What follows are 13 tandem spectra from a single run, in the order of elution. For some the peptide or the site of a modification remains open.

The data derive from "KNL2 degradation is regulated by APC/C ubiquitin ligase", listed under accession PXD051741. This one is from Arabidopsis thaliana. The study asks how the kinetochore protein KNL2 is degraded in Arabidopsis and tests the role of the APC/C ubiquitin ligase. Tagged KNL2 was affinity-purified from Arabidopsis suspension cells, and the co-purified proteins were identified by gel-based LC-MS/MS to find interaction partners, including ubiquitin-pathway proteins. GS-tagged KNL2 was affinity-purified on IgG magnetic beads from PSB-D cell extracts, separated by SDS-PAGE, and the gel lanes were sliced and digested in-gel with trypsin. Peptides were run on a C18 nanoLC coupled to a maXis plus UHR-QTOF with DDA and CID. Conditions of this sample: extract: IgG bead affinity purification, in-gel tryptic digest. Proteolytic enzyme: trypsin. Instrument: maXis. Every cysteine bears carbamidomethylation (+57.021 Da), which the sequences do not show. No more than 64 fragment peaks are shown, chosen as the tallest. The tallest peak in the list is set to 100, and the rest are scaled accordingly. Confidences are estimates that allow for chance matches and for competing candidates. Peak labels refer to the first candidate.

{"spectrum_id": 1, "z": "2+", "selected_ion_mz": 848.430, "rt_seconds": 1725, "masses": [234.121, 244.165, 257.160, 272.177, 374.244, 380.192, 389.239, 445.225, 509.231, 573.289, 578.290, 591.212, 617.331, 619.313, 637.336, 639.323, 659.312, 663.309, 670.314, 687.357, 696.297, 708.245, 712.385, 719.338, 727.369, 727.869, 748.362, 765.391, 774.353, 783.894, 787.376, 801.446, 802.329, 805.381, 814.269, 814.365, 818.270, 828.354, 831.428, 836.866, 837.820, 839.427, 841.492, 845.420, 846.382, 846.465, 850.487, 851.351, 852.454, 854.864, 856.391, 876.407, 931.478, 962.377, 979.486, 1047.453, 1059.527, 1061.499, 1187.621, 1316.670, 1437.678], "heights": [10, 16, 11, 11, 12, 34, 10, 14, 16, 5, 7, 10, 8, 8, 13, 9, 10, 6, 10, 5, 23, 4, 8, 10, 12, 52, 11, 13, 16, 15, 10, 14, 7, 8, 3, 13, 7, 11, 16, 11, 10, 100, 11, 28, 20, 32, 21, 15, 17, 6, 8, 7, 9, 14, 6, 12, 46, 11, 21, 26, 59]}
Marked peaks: prec-H2O^2+ at 839.427 | y9 at 1059.527 | b3 at 380.192 | y11 at 1316.670 | y10 at 1187.621 | b4 at 509.231 | y7 at 801.446 | b5 at 637.336 | y12^2+ at 727.369 | b6-H2O at 748.362 | b5-H2O at 619.313 | y5 at 617.331
ID: ELHEKEEIAEEIAR, probable
Calculated monoisotopic mass: 1694.8475 Da | Explained intensity: 32% | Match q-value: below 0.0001 | Species: Arabidopsis thaliana

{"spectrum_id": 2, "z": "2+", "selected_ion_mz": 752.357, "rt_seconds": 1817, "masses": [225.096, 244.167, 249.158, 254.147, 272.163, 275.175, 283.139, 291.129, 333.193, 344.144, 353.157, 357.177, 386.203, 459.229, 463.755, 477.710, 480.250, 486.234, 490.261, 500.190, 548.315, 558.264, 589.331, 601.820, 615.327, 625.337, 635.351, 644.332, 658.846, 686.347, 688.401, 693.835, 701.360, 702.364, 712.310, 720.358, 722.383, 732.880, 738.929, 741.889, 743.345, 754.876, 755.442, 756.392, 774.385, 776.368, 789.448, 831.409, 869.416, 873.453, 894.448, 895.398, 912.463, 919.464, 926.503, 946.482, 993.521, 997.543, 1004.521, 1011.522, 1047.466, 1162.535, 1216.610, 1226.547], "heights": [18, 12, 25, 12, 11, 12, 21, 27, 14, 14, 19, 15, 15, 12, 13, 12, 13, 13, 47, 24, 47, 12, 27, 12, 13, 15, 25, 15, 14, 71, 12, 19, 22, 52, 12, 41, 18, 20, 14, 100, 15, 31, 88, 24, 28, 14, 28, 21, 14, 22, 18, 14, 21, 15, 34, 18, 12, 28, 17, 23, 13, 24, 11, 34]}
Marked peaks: prec-CH4SO^2+ at 720.358 | b4 at 500.190 | b3 at 353.157 | b2 at 225.096 | y8 at 1004.521 | prec-H2O^2+ at 743.345 | y2 at 333.193
ID: SHQM[+15.9949]PEQVAFWK, probable
Calculated monoisotopic mass: 1502.6976 Da | Explained intensity: 10% | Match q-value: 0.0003
Looks chimeric with: EGLGFAHTVVSQQK (2+, m/z 750.89): b4 at 357.177 | y4 at 490.261 | y5 at 589.331 | y6 at 688.401 | y7 at 789.448 | b9 at 912.463 | y8 at 926.503 | y9 at 997.543 | b10 at 1011.522

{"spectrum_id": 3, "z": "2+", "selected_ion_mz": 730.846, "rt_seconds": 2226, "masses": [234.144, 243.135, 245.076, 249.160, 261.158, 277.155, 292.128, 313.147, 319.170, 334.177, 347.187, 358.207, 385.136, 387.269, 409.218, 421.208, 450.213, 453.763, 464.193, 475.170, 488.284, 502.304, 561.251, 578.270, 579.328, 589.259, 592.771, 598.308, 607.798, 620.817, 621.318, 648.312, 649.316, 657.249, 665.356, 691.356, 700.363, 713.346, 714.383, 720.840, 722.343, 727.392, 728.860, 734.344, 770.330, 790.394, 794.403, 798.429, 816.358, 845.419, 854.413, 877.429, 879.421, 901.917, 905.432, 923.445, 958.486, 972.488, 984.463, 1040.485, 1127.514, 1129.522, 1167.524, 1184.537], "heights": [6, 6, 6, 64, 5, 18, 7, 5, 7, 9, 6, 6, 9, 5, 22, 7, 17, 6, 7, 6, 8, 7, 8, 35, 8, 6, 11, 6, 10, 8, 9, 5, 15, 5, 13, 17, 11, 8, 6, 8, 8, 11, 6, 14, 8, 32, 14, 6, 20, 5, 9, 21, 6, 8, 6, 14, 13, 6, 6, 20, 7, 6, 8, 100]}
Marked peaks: y11 at 1184.537 | a2 at 249.160 | y5 at 578.270 | y9 at 1040.485 | b2 at 277.155 | y6 at 691.356 | y4 at 450.213 | y12^2+ at 649.316 | y11^2+ at 592.771 | y7 at 854.413 | b3 at 334.177 | y11-NH3 at 1167.524 | b7 at 770.330 | y5-NH3 at 561.251 | y3 at 319.170 | y10 at 1127.514 | b4 at 421.208 | b6-H2O at 589.259
ID: YIGSGEYIQMSGR, secure
Calculated monoisotopic mass: 1459.6766 Da | Explained intensity: 47% | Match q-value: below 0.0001

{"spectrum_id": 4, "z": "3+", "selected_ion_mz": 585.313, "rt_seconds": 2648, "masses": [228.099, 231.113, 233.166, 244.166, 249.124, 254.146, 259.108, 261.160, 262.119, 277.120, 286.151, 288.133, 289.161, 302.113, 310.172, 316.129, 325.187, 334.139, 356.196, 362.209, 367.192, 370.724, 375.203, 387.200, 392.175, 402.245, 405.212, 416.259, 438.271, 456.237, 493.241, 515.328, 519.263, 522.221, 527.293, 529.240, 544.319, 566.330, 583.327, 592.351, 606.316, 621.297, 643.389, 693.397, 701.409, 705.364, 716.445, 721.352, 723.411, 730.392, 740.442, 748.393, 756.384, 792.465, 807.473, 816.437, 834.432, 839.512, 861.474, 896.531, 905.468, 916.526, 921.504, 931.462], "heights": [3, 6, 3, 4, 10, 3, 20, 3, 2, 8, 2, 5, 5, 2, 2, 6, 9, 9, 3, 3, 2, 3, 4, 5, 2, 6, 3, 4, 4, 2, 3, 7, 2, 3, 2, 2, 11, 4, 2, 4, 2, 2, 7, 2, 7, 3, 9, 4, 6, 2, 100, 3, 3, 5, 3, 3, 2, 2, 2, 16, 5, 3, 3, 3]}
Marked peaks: y2 at 244.166 | y3 at 375.203 | b6 at 748.393 | b7 at 861.474 | y7 at 730.392
ID: LIDKYDLYGQVAMPK, probable
Calculated monoisotopic mass: 1752.9120 Da | Explained intensity: 4% | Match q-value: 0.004

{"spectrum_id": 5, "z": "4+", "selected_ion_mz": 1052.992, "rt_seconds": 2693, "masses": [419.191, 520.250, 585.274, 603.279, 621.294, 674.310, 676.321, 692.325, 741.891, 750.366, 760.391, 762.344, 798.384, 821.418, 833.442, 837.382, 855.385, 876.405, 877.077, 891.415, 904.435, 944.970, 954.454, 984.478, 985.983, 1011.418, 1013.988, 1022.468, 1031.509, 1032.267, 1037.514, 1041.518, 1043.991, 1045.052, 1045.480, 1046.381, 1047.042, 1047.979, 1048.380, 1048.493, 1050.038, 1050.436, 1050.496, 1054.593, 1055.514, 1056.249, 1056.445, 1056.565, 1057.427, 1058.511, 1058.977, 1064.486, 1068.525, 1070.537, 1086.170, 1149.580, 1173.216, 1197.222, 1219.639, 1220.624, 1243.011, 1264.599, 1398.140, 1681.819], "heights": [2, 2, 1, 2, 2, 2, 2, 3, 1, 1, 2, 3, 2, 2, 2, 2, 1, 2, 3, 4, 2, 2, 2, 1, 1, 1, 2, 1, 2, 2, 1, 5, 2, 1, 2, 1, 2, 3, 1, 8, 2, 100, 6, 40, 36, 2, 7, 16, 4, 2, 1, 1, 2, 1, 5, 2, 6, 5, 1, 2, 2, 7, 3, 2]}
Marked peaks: prec-H2O^4+ at 1048.493 | y33^3+ at 1173.216 | b7 at 692.325 | y27-NH3^2+ at 1398.140 | b4 at 419.191 | b8-H2O at 837.382 | b7-H2O at 674.310 | b20^2+ at 1058.511 | b6 at 621.294 | b19-H2O^2+ at 1013.988 | b9 at 954.454 | b5 at 520.250 | y25^3+ at 876.405 | b6-H2O at 603.279 | b8 at 855.385
ID: SALM[+15.9949]TTAYVLDNTNAPLHDAADNSLSNPYAHGSGHVDPQK, uncertain

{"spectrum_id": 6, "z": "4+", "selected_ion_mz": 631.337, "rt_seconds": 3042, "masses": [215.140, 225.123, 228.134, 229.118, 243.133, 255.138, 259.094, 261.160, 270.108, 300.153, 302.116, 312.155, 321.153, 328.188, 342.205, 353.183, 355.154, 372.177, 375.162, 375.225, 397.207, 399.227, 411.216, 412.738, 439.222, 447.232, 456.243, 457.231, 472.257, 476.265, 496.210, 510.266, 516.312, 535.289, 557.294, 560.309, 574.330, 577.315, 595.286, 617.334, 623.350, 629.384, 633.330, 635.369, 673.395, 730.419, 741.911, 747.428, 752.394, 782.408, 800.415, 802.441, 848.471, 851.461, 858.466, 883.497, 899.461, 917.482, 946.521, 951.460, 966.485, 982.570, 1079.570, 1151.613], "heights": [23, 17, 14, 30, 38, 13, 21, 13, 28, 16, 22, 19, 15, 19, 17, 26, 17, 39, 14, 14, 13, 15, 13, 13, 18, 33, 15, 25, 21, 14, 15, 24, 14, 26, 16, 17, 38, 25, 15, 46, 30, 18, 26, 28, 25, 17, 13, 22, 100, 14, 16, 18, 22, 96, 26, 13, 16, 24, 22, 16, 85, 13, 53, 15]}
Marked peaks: b2 at 229.118 | y5 at 577.315 | y18^2+ at 946.521 | y8 at 848.471 | y7 at 747.428 | b3-H2O at 312.155 | y3 at 375.225 | y4 at 476.265
ID: VETGMIKPGM[+15.9949]VVTFAPTGLTTEVK, favoured; alternatively VETGM[+15.9949]IKPGMVVTFAPTGLTTEVK, outside chance

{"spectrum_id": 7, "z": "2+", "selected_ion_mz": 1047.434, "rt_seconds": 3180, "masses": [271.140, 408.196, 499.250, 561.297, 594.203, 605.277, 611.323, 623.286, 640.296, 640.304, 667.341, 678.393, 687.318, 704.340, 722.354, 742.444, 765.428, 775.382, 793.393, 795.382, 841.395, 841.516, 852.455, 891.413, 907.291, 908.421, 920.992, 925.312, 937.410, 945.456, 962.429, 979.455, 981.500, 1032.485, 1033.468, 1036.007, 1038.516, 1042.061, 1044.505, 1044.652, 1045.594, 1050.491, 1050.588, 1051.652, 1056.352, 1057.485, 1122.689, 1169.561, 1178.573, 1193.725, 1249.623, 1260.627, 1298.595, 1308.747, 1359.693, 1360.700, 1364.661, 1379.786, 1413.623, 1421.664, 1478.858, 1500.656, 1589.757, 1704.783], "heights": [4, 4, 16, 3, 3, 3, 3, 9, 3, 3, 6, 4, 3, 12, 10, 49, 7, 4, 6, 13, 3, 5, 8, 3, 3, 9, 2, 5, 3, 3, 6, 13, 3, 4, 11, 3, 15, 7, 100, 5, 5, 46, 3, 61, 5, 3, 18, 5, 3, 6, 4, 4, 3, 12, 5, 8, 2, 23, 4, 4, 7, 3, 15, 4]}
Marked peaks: y10 at 1038.516 | y8 at 852.455 | y7 at 765.428 | y11 at 1169.561 | b8 at 925.312 | b9 at 1056.352 | y6 at 678.393 | y13 at 1413.623 | y14 at 1500.656 | y9 at 981.500 | b5 at 594.203 | y17-H2O^2+ at 937.410 | b8-H2O at 907.291 | y12 at 1298.595
ID: DSEDFSDEMGESSGAYIVR, probable
Calculated monoisotopic mass: 2092.8531 Da | Explained intensity: 12% | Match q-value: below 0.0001 | Species: Arabidopsis thaliana

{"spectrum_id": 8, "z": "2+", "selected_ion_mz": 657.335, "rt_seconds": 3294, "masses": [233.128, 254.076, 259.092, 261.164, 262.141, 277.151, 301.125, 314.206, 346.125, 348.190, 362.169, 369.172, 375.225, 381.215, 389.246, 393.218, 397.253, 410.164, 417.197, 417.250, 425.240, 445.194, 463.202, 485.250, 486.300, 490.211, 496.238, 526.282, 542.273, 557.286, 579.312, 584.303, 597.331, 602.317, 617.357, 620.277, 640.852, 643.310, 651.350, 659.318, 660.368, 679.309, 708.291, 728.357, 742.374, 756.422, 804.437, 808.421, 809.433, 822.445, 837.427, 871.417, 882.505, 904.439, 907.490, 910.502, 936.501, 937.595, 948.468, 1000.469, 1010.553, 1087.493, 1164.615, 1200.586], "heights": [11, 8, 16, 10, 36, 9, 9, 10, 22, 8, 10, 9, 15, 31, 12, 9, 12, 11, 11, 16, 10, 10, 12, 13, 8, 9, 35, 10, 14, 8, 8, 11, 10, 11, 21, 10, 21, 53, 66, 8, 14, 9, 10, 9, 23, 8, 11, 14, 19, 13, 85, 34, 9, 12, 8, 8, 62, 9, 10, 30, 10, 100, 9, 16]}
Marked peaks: y9 at 1087.493 | y5 at 643.310 | y4 at 496.238 | y7 at 871.417 | y3 at 381.215 | y8 at 1000.469 | y6 at 742.374 | internal SEE at 346.125 | y10 at 1200.586 | b3 at 314.206 | internal VFD at 362.169 | internal SEEV at 445.194 | b4-H2O at 425.240
ID: LLSEEVFDFSK, secure
Calculated monoisotopic mass: 1312.6551 Da | Explained intensity: 33% | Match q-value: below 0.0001

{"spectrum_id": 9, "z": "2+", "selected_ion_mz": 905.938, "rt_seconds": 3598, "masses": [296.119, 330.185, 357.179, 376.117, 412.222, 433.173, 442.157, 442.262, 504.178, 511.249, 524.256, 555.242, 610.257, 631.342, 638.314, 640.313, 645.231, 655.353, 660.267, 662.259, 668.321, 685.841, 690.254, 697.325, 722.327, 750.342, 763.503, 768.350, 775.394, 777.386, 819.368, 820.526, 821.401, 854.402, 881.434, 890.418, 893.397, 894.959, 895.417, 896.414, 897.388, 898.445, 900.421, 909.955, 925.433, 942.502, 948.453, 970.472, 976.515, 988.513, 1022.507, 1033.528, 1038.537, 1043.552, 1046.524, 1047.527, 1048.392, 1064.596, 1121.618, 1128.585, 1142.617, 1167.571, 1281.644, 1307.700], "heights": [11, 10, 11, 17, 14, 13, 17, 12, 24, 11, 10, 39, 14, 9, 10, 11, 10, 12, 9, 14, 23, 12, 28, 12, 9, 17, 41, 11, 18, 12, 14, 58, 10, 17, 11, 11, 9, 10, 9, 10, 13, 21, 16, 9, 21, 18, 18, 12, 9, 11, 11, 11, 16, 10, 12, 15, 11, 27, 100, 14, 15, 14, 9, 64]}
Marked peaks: y11 at 1121.618 | y12 at 1307.700 | y8 at 820.526 | y7 at 763.503 | b5 at 690.254 | y10 at 1064.596 | b4 at 504.178 | y14-NH3^2+ at 775.394 | b3 at 376.117 | a5 at 662.259
ID: DEMQWGDEGPPPLLVK, probable
Calculated monoisotopic mass: 1809.8607 Da | Explained intensity: 36% | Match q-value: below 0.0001

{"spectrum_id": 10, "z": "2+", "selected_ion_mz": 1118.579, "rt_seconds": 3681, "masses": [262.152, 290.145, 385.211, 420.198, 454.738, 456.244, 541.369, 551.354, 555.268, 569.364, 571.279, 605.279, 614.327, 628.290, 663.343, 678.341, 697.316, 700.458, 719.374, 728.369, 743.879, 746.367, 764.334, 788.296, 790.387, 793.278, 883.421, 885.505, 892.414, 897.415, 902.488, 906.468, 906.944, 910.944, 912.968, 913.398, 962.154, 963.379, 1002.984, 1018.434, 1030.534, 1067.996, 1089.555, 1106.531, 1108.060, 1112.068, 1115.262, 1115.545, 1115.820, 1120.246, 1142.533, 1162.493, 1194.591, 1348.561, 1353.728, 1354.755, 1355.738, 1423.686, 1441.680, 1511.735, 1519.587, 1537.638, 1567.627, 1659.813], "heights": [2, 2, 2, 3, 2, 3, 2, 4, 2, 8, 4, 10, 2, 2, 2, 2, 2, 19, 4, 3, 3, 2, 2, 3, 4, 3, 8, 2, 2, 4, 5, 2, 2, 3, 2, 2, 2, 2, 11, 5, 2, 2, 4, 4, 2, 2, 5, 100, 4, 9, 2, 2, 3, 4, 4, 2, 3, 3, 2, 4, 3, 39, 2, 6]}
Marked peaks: b8 at 883.421 | y13 at 1353.728 | b11 at 1194.591 | y2 at 290.145 | b7 at 746.367
ID: GVNWAAFHPTLPLIVSGADDR, uncertain

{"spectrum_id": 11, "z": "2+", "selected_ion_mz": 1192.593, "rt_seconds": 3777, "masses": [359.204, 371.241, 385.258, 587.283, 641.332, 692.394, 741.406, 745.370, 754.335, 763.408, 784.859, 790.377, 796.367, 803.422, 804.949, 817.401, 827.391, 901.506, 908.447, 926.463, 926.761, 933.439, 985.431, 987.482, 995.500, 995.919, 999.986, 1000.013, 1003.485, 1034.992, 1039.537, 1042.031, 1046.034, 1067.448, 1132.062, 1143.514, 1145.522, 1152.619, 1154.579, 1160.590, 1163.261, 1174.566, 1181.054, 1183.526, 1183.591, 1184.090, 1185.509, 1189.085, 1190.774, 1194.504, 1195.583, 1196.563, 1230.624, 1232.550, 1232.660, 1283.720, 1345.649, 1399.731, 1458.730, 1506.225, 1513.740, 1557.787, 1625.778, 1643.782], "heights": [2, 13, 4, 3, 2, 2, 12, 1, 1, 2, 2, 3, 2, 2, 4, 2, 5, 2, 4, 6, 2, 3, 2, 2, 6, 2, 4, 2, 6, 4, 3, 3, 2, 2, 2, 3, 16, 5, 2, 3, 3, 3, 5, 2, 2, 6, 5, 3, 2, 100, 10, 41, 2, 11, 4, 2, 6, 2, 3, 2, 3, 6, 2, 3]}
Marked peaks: y6 at 741.406 | y10 at 1232.550 | y11 at 1345.649 | prec-NH3^2+ at 1184.090 | y13 at 1557.787 | b9 at 926.463 | b11 at 1152.619 | b8 at 827.391 | y3 at 385.258 | b9-H2O at 908.447 | b10 at 1039.537 | y12 at 1458.730 | b15 at 1643.782 | y18^2+ at 1042.031 | prec-H2O^2+ at 1183.591 | b15-H2O at 1625.778
ID: ETAPQNSVVIIDMNMPMQPLR, probable
Calculated monoisotopic mass: 2383.1698 Da | Explained intensity: 21% | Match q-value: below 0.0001

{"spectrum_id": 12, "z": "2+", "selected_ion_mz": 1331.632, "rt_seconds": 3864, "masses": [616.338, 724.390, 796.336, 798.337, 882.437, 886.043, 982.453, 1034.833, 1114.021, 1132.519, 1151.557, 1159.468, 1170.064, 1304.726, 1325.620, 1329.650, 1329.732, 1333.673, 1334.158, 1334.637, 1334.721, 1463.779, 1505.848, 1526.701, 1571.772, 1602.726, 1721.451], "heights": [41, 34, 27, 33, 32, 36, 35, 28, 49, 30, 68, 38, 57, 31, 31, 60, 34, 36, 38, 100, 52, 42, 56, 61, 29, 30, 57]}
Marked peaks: y12-CH4SO at 1334.637 | y14 at 1526.701 | y8 at 982.453 | b7 at 724.390 | y6 at 798.337
ID: APELVDVPWEGAATM[+15.9949]PALFEQSCK, uncertain

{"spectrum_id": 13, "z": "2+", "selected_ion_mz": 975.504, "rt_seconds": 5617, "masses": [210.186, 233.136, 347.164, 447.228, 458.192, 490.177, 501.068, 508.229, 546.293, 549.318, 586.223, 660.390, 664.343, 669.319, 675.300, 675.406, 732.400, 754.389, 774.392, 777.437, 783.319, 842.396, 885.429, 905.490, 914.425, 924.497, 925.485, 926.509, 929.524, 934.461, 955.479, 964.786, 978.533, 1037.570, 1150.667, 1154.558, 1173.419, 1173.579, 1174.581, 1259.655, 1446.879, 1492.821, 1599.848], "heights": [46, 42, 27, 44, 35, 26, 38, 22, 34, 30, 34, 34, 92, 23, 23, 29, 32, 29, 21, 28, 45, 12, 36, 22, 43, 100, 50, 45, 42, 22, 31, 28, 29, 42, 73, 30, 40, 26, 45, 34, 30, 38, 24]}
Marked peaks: y7 at 924.497 | y5 at 664.343 | y9 at 1150.667 | b7-NH3 at 783.319 | y8 at 1037.570 | y12 at 1492.821 | b4 at 458.192 | y4 at 549.318 | y6 at 777.437 | b10 at 1173.579
ID: DVNEQDVLLFIDNIFR, probable
Calculated monoisotopic mass: 1948.9894 Da | Explained intensity: 32% | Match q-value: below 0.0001 | Species: Arabidopsis thaliana